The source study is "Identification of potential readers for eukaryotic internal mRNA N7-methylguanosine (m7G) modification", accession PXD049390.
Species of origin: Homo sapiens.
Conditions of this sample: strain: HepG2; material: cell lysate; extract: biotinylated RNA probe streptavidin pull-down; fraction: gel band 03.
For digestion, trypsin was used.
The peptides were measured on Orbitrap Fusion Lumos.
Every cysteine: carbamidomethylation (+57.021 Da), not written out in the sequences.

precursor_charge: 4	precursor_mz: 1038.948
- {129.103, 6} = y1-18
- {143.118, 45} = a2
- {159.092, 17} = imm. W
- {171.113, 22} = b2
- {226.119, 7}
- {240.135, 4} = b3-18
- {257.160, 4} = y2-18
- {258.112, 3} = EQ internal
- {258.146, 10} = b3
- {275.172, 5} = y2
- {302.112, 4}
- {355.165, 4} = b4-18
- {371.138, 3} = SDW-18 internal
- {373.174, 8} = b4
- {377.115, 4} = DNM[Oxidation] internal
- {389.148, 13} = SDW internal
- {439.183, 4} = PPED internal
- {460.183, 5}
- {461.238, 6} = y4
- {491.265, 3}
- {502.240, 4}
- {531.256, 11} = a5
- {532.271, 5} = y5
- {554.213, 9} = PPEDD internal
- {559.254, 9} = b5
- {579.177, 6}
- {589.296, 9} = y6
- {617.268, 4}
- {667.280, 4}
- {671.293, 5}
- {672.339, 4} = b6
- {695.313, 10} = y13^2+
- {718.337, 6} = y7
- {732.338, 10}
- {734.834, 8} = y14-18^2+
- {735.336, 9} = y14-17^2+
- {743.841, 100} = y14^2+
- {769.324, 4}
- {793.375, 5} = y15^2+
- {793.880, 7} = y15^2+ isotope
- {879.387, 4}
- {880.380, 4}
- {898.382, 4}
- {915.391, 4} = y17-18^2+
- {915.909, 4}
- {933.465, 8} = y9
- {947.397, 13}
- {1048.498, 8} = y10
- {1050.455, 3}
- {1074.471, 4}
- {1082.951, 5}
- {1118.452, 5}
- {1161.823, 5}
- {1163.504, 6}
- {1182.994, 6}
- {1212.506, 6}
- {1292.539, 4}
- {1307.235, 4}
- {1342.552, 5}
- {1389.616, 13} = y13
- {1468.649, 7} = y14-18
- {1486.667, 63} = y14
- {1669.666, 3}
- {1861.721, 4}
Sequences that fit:
1. AVSDWIDEQEKGSSEQAESDNM[Oxidation]DVPPEDDSKEGAGEQK	high, 90%
Mods: oxidation on M22
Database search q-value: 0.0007
Source protein: Interleukin enhancer-binding factor 3 (ILF3, Q12906)